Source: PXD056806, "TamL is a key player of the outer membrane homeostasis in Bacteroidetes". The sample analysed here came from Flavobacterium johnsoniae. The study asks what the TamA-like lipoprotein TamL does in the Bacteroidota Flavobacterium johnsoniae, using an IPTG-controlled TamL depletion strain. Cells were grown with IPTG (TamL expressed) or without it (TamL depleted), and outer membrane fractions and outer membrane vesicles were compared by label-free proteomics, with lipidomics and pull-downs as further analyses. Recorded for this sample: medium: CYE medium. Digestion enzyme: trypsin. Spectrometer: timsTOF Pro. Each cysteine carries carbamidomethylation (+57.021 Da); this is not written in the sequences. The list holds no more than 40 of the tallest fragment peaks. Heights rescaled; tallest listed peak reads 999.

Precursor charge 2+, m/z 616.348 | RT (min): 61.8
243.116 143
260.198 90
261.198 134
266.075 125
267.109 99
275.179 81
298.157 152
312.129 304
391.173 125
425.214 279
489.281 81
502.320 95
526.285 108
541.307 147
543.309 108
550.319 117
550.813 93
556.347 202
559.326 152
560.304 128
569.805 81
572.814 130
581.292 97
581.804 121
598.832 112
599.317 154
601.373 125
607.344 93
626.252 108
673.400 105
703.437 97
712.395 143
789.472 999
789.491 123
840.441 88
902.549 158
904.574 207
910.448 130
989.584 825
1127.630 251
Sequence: NQSISTVLELK
Confidence: secure
Mods: none
Monoisotopic mass: 1230.6820 Da
Intensity explained: 46%
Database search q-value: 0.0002
Protein: TonB-dependent transporter Oar-like beta-barrel domain-containing protein (Fjoh_3920, A5FCY5)
Observed mass: 1230.681 Da
Ions assigned: 260.198 y2, 312.129 b3-H2O, 425.214 b4-H2O, 502.320 y4, 550.319 y10-H2O++, 550.813 y10-NH3++, 559.326 y10++, 607.344 prec-H2O++, 789.472 y7, 902.549 y8, 989.584 y9